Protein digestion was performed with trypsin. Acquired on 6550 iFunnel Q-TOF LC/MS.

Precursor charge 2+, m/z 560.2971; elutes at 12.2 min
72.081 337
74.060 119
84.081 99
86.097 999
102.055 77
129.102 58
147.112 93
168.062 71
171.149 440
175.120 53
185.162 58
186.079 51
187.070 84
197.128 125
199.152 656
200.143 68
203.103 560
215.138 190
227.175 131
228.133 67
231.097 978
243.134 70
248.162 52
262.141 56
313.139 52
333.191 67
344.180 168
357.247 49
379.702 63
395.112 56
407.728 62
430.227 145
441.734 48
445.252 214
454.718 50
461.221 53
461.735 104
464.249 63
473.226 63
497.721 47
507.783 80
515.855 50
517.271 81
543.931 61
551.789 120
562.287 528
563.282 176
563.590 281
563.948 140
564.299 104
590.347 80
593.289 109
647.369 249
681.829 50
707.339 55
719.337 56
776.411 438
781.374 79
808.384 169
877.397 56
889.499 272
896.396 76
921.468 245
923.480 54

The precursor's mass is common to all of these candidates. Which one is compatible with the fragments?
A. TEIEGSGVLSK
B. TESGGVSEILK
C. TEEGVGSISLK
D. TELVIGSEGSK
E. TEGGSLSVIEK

Option A. Matched b and y ions by option: 9 for A, 4 for B, 4 for C, 6 for D and 4 for E.

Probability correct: 98%
Fragment ions: 147.112 y1+ | 590.347 y6+ | 647.369 y7+ | 776.411 y8+ | 889.499 y9+ | 445.252 y9++ | 231.097 b2+ | 344.180 b3+ | 473.226 b4+ | 129.102 y1-H2O+ | 379.702 y8-H2O++ | 74.060 a1+ | 203.103 a2+ | 187.070 internal-EG | 215.138 internal-EI-CO | 243.134 internal-EI | 72.081 Imm-V | 84.081 Imm-K-NH3 | 86.097 Imm-L/I | 102.055 Imm-E